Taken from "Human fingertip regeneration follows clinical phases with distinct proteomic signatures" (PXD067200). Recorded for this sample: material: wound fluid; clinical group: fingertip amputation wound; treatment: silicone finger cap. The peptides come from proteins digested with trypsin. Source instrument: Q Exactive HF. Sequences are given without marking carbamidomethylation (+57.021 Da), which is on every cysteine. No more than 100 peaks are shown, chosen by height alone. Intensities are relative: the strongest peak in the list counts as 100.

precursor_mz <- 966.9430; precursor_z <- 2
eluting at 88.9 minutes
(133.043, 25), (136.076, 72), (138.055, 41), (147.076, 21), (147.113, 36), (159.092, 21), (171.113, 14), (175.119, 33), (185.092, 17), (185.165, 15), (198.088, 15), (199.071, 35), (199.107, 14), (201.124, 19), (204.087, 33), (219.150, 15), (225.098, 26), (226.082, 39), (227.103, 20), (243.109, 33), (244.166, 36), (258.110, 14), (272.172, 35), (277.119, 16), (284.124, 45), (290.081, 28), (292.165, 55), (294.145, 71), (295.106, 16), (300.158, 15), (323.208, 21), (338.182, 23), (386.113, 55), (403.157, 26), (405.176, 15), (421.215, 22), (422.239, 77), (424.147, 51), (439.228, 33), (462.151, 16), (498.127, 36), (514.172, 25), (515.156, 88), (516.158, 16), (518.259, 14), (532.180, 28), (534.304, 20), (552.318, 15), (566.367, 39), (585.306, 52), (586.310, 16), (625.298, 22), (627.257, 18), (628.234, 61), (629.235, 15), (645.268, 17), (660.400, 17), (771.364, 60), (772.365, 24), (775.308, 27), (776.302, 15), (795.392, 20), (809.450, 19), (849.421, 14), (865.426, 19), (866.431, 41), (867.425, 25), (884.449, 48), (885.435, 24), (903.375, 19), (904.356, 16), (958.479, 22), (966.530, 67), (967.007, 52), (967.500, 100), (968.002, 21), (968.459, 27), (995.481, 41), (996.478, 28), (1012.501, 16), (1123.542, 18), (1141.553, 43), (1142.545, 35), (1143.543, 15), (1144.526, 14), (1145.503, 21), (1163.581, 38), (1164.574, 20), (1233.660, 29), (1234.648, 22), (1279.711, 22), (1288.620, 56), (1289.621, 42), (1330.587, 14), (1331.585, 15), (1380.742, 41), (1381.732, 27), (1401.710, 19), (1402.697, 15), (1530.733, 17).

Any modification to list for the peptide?
No modifications to list.

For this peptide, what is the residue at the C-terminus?
Glutamine, written Q.

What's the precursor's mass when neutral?
In daltons, 1931.871, from (m/z − 1.00728) × 2.

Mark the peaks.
[(133.043, "imm. C(cam)"), (136.076, "imm. Y"), (147.076, "y1"), (171.113, "internal-LG"), (225.098, "b2-H2O"), (226.082, "b2-NH3"), (243.109, "b2"), (258.110, "internal-EQ"), (277.119, "y2-NH3"), (290.081, "internal-CE"), (292.165, "internal-YK"), (294.145, "y2"), (300.158, "internal-LGE"), (386.113, "b3-NH3"), (405.176, "internal-FEQ"), (422.239, "y3"), (514.172, "b4-H2O"), (515.156, "b4-NH3"), (516.158, "b4-NH3 13C"), (518.259, "internal-LFEQ"), (532.180, "b4"), (585.306, "y4"), (586.310, "y4 13C"), (627.257, "b5-H2O"), (628.234, "b5-NH3"), (629.235, "b5-NH3 13C"), (645.268, "b5"), (771.364, "y6"), (772.365, "y6 13C"), (775.308, "b6-NH3"), (866.431, "y7-H2O"), (884.449, "y7"), (903.375, "b7-H2O"), (904.356, "b7-NH3"), (995.481, "y8-NH3"), (996.478, "y8-NH3 13C"), (1012.501, "y8"), (1123.542, "y9-H2O"), (1141.553, "y9"), (1145.503, "b9-NH3"), (1288.620, "y10"), (1289.621, "y10 13C"), (1330.587, "b11-H2O"), (1331.585, "b11-H2O 13C"), (1401.710, "y11"), (1530.733, "y12")]

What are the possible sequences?
QNCELFEQLGEYKFQ [secure]

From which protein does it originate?
Albumin (ALB, P02768), residues 414 to 428.

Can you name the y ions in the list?
y1, y2, y3, y4, y6, y7, y8, y9, y10, y11 and y12.